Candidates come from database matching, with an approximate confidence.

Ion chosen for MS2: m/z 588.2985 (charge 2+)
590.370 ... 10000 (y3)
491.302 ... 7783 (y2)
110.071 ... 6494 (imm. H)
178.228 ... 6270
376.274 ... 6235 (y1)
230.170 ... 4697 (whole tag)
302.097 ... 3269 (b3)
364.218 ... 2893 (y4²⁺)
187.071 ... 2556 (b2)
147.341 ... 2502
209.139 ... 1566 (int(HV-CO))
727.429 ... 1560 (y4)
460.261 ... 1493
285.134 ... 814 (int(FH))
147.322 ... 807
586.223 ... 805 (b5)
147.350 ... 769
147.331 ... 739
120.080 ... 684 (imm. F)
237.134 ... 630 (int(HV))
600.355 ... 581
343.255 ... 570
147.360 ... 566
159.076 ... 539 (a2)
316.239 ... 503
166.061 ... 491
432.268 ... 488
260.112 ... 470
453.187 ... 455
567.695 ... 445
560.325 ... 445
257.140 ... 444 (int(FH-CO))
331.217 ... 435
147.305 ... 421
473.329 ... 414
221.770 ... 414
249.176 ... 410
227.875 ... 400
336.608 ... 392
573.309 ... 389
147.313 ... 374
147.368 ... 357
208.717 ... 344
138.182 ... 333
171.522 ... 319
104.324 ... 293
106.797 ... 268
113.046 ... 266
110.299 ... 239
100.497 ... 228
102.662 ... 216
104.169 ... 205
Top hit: DADFHVDK(tmt) (confidence 99%)
Modifications: a TMT 6/10/11-plex tag on K8
Chemical formula: C49[13C]4H79N12[15N]O17
Mass error: +0.3 ppm
Explained intensity: 68%
Bond coverage: 6 of 7
Neutral mass: 1174.582 Da

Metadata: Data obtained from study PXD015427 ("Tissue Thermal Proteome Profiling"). The sample material stems from Rattus norvegicus. Cleaved with trypsin. Spectra were acquired by HCD fragmentation; the instrument was Q Exactive.